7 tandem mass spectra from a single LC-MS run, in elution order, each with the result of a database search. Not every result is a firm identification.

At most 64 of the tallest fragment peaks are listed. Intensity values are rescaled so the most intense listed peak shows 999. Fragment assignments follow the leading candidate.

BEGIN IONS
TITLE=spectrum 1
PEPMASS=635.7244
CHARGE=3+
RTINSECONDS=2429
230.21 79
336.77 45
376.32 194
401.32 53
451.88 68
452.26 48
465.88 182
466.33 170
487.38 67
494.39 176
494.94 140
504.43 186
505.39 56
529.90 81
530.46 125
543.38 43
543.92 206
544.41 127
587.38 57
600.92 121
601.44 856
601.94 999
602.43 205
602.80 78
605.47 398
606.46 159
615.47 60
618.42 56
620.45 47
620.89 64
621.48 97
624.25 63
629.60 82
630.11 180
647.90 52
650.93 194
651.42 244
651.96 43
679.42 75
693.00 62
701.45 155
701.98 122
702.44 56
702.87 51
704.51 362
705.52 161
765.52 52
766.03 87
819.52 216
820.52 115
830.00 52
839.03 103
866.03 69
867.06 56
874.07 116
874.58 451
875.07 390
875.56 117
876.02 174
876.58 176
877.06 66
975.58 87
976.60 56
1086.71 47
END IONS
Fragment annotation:
* 376.32 = y1 +K[TMT6plex]
* 504.43 = y2 +Q
* 605.47 = y3 +T
* 704.51 = y4 +V
* 819.52 = y5 +N[Deamidated]
* 975.58 = y7 +GV
* 465.88 = b4++
* 494.39 = b5++ +G
* 1086.71 = b6 +V
* 601.44 = b7++ +N[Deamidated]
* 701.45 = b9++ +VT
* 765.52 = b10++ +Q
* 487.38 = y2-NH3
* 543.92 = b6++ or y8-H2O++
* 650.93 = b8++ or y10-H2O++
* 630.11 = prec-H2O+++
* 505.39 = y2 M+1
* 606.46 = y3 M+1
* 705.52 = y4 M+1
* 820.52 = y5 M+1
* 976.60 = y7 M+1
Ranked matches:
  [TMT6plex]-K[TMT6plex]ITEGVN[Deamidated]VTQK[TMT6plex] [98%]
Calculated mass: 1904.1551 Da
Backbone bonds with an ion: 7 of 10
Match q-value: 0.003

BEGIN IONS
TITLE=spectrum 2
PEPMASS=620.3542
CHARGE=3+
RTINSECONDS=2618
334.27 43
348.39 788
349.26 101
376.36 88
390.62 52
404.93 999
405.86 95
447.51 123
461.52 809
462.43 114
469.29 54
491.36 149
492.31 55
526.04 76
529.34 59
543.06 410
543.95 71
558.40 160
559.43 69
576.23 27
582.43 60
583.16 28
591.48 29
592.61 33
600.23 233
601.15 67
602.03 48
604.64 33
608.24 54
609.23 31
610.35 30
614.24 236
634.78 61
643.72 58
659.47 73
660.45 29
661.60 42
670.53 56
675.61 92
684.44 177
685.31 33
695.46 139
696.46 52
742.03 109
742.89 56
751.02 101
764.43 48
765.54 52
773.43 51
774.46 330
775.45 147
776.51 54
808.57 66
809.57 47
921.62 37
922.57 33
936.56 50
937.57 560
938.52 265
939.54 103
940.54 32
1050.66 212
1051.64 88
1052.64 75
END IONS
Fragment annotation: no ion series assigned
Ranked matches: unassigned

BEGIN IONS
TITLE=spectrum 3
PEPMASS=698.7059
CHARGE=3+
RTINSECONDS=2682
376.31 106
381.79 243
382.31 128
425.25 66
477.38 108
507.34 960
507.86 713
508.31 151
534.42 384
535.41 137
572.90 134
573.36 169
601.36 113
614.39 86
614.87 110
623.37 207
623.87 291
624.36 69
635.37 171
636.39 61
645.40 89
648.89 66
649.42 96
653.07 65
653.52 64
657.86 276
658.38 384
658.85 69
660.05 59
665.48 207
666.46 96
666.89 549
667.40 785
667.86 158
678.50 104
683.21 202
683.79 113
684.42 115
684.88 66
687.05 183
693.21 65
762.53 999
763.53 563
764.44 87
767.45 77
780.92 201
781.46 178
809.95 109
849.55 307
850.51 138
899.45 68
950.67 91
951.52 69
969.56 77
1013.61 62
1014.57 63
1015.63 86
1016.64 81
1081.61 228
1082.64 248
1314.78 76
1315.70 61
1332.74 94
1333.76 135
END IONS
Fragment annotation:
* 376.31 = y1 +K[TMT6plex]
* 477.38 = y2 +T
* 534.42 = y3 +G
* 665.48 = y4 +M
* 762.53 = y5 +P
* 381.79 = y5++
* 849.55 = y6 +S
* 950.67 = y7 +T
* 1081.61 = y8 +M
* 899.45 = b6
* 1013.61 = b7 +N
* 507.34 = b7++
* 572.90 = b8++ +M
* 623.37 = b9++ +T
* 1332.74 = b10 +S
* 666.89 = b10++
* 780.92 = b12++ +PM
* 653.52 = b4-H2O
* 614.39 = b9-H2O++
* 1314.78 = b10-H2O
* 657.86 = b10-H2O++
* 535.41 = y3 M+1
* 666.46 = y4 M+1
* 763.53 = y5 M+1
* 850.51 = y6 M+1
* 951.52 = y7 M+1
Ranked matches:
  [TMT6plex]-RGDLN[Deamidated]INMTSPMGTK[TMT6plex] [60%]
  [TMT6plex]-RGDLNIN[Deamidated]MTSPMGTK[TMT6plex] [35%]

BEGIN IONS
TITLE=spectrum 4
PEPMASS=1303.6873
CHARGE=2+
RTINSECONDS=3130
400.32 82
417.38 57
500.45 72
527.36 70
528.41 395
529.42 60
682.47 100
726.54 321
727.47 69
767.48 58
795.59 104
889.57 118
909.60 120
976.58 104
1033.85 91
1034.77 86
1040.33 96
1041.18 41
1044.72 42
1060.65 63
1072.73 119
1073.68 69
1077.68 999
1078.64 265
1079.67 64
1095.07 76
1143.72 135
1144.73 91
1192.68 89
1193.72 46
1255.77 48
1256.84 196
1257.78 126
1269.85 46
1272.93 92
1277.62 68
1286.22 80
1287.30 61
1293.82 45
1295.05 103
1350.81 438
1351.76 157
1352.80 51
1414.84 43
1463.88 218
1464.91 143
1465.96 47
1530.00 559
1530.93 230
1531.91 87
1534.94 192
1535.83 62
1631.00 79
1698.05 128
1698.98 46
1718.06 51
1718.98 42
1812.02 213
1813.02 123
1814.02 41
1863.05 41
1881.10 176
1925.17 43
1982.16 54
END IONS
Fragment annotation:
* 726.54 = y6
* 889.57 = y7 +Y
* 976.58 = y8 +S
* 1077.68 = y9 +T
* 1192.68 = y10 +N[Deamidated]
* 1293.82 = y11 +T
* 1350.81 = y12 +G
* 1463.88 = y13 +L
* 1534.94 = y14 +A
* 1698.05 = y15 +Y
* 1812.02 = y16 +N
* 1925.17 = y17 +I
* 1982.16 = y18 +G
* 1040.33 = y19++ +P
* 400.32 = b2 +[TMT6plex]-VA
* 528.41 = b3 +Q
* 682.47 = b5 +PG
* 795.59 = b6 +I
* 909.60 = b7 +N
* 1072.73 = b8 +Y
* 1143.72 = b9 +A
* 1256.84 = b10 +L
* 1414.84 = b12 +GT
* 1530.00 = b13 +N[Deamidated]
* 1631.00 = b14 +T
* 1718.06 = b15 +S
* 1881.10 = b16 +Y
* 1060.65 = y9-NH3
* 1863.05 = b16-H2O
* 500.45 = a3
* 1044.72 = a8
* 1295.05 = prec-H2O++
* 529.42 = b3 M+1
* 727.47 = y6 M+1
* 1073.68 = b8 M+1
* 1078.64 = y9 M+1
* 1144.73 = b9 M+1
* 1193.72 = y10 M+1
* 1257.78 = b10 M+1
* 1351.76 = y12 M+1
* 1464.91 = y13 M+1
* 1530.93 = b13 M+1
* 1535.83 = y14 M+1
* 1698.98 = y15 M+1
* 1718.98 = b15 M+1
* 1813.02 = y16 M+1
Ranked matches:
  [TMT6plex]-VAQPGINYALGTN[Deamidated]TSYPNNLLR [99%]
Calculated mass: 2605.3703 Da
Backbone bonds with an ion: 15 of 21
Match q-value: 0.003

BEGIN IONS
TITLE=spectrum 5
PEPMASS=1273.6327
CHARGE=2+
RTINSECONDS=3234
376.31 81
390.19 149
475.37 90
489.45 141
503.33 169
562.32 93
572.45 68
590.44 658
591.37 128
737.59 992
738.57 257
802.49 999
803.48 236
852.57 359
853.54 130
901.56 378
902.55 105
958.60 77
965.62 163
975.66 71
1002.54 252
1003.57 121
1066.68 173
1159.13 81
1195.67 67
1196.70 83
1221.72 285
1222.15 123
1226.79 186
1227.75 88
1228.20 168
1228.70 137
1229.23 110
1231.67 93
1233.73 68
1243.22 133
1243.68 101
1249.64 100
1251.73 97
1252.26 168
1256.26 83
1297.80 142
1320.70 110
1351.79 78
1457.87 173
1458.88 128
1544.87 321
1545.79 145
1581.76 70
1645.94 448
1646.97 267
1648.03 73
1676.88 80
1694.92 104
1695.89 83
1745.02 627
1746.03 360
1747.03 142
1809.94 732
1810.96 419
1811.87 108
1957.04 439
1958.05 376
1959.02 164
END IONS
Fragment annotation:
* 376.31 = y1 +K[TMT6plex]
* 489.45 = y2 +L
* 737.59 = y4 +FT
* 852.57 = y5 +N[Deamidated]
* 965.62 = y6 +I
* 1066.68 = y7 +T
* 1226.79 = y8 +C[Carbamidomethyl]
* 1297.80 = y9 +A
* 1457.87 = y10 +C[Carbamidomethyl]
* 1544.87 = y11 +S
* 1645.94 = y12 +T
* 1745.02 = y13 +V
* 1957.04 = y15 +PN[Deamidated]
* 390.19 = b1 +[TMT6plex]-C[Carbamidomethyl]
* 503.33 = b2 +L
* 802.49 = b5 +SPN[Deamidated]
* 901.56 = b6 +V
* 1002.54 = b7 +T
* 1249.64 = b9 +SC[Carbamidomethyl]
* 1320.70 = b10 +A
* 1581.76 = b12 +C[Carbamidomethyl]T
* 1694.92 = b13 +I
* 1809.94 = b14 +N[Deamidated]
* 1231.67 = b9-H2O
* 1676.88 = b13-H2O
* 475.37 = a2
* 562.32 = a3
* 1221.72 = a9
* 590.44 = b3 or y3
* 738.57 = y4 M+1
* 803.48 = b5 M+1
* 853.54 = y5 M+1
* 902.55 = b6 M+1
* 1003.57 = b7 M+1
* 1227.75 = y8 M+1
* 1458.88 = y10 M+1
* 1545.79 = y11 M+1
* 1646.97 = y12 M+1
* 1695.89 = b13 M+1
* 1746.03 = y13 M+1
* 1810.96 = b14 M+1
* 1958.05 = y15 M+1
Ranked matches:
  [TMT6plex]-C[Carbamidomethyl]LSPN[Deamidated]VTSC[Carbamidomethyl]AC[Carbamidomethyl]TIN[Deamidated]FTLK[TMT6plex] [95%]
Calculated mass: 2545.2632 Da
Backbone bonds with an ion: 15 of 17
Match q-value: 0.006

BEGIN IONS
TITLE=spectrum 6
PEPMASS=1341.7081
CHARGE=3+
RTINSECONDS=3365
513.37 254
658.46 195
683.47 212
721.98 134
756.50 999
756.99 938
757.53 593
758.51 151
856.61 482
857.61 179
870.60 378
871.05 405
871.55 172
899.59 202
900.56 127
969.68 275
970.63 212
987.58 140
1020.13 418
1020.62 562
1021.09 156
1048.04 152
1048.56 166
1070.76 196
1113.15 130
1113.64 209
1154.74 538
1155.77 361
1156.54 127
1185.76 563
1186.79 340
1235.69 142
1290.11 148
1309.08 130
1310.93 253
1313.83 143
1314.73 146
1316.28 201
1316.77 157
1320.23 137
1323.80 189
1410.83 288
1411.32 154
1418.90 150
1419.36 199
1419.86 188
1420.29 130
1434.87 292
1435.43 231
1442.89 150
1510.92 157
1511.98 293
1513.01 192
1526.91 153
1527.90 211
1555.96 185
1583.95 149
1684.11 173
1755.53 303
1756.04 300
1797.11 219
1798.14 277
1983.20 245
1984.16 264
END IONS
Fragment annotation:
* 513.37 = y5
* 683.47 = y7 +GL
* 899.59 = y9 +SE
* 1154.74 = y12 +PSA
* 1511.98 = y13 +K[TMT6plex]
* 756.50 = y13++
* 870.60 = y15++ +LD
* 1020.13 = y18++ +PSD
* 1113.15 = y19++ +W
* 1290.11 = y22++ +LQL
* 1419.36 = y24++ +Q[Deamidated]E
* 1583.95 = y27++ +LTD
* 658.46 = b5
* 856.61 = b7 +VV
* 969.68 = b8 +L
* 1070.76 = b9 +T
* 1185.76 = b10 +D
* 1314.73 = b11 +Q[Deamidated]
* 1798.14 = b15
* 1434.87 = b22++
* 1526.91 = b24++ +PS
* 1755.53 = b29++
* 857.61 = b7 M+1
* 900.56 = y9 M+1
* 1155.77 = y12 M+1
* 1186.79 = b10 M+1
* 1513.01 = y13 M+1
Ranked matches:
  [TMT6plex]-TAGAQVVLTDQ[Deamidated]ELQLWPSDLDK[TMT6plex]PSASEGLPPGSR via the M+1 peak [90%]
Calculated mass: 4021.1050 Da
Backbone bonds with an ion: 16 of 33

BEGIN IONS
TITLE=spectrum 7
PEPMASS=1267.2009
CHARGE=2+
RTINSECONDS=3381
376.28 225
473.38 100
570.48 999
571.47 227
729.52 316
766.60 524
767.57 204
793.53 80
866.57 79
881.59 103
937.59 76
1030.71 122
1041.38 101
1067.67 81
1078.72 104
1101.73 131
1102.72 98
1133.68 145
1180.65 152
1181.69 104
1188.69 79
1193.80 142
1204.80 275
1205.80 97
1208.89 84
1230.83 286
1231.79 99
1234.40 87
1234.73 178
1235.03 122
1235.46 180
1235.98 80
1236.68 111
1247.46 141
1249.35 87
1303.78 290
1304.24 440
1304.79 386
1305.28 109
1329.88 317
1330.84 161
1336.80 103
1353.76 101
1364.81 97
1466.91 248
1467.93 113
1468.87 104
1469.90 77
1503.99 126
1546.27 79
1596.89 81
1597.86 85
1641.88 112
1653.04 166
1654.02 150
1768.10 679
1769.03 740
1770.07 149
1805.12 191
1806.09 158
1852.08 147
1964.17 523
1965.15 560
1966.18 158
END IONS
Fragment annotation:
* 376.28 = y1 +K[TMT6plex]
* 473.38 = y2 +P
* 570.48 = y3 +P
* 766.60 = y5 +PV
* 881.59 = y6 +D
* 1067.67 = y7 +W
* 1204.80 = y8 +H
* 1303.78 = y9 +V
* 1503.99 = y11 +AE
* 1805.12 = y14 +STL
* 729.52 = b5
* 1030.71 = b8 +STL
* 1101.73 = b9 +A
* 1230.83 = b10 +E
* 1329.88 = b11 +V
* 1466.91 = b12 +H
* 1653.04 = b13 +W
* 1768.10 = b14 +D
* 1964.17 = b16 +PV
* 571.47 = y3 M+1
* 767.57 = y5 M+1
* 1102.72 = b9 M+1
* 1205.80 = y8 M+1
* 1231.79 = b10 M+1
* 1330.84 = b11 M+1
* 1467.93 = b12 M+1
* 1654.02 = b13 M+1
* 1769.03 = b14 M+1
* 1806.09 = y14 M+1
* 1965.15 = b16 M+1
Ranked matches:
  [TMT6plex]-VSVVN[Deamidated]STLAEVHWDPVPPK[TMT6plex] [95%]
Calculated mass: 2532.3994 Da
Backbone bonds with an ion: 11 of 18
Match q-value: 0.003

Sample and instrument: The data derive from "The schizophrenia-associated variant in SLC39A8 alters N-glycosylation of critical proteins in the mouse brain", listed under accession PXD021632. Cortex lysed in SDS, S-trap tryptic digestion, N-glycopeptide enrichment by HILIC and multi-lectin (ConA, WGA, RCA120), PNGase F deglycosylation, TMT 10-plex labelling, high-pH fractionation into 15 fractions, Orbitrap Fusion Lumos LC-MS/MS. Recorded for this sample: organism: Mus musculus; material: cerebral cortex; time: adult; extract: N-glycopeptides (HILIC and multi-lectin enrichment, PNGase F deglycosylated); fraction: 11. The digesting enzyme was trypsin. The instrument in this experiment was Orbitrap Fusion Lumos; ions were fragmented by CID. Fragment masses are of low resolution, good to about 0.5 m/z.